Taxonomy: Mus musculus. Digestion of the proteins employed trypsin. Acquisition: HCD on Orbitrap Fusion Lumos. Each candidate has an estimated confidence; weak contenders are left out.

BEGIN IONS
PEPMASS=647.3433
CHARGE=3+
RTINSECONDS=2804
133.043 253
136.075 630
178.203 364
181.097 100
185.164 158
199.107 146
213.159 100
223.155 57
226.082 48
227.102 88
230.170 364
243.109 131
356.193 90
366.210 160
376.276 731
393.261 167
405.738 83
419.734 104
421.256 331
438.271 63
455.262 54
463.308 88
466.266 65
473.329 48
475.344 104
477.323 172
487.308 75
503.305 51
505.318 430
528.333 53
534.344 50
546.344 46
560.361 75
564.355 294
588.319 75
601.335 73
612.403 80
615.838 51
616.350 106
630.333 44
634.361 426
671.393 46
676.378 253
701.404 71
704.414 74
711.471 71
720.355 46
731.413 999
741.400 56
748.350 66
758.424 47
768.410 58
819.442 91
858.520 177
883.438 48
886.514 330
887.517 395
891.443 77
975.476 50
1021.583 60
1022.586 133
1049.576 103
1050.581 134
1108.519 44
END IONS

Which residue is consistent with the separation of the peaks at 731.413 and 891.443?
The two peaks differ by 160.030; this matches cysteine (C) with carbamidomethylation, residue mass 160.031.

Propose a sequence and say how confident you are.
AVLHPTGPLYC[Carbamidomethyl]PEEK[TMT6plex] (99%)

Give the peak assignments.
* 376.276 = y1
* 505.318 = y2
* 634.361 = y3
* 731.413 = y4
* 366.210 = y4++
* 891.443 = y5
* 421.256 = b4
* 676.378 = b7
* 886.514 = b9
* 1049.576 = b10
* 487.308 = y2-H2O
* 616.350 = y3-H2O
* 393.261 = a4
* 858.520 = a9
* 1021.583 = a10
* 181.097 = int PT-H2O
* 185.164 = int VL-CO
* 199.107 = int PT
* 213.159 = int VL
* 227.102 = int PE
* 466.266 = int PTGPL
* 133.043 = imm(C(cam))
* 136.075 = imm(Y)
* 230.170 = whole tag
* 1050.581 = b10 isotope

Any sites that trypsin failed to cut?
No site was missed.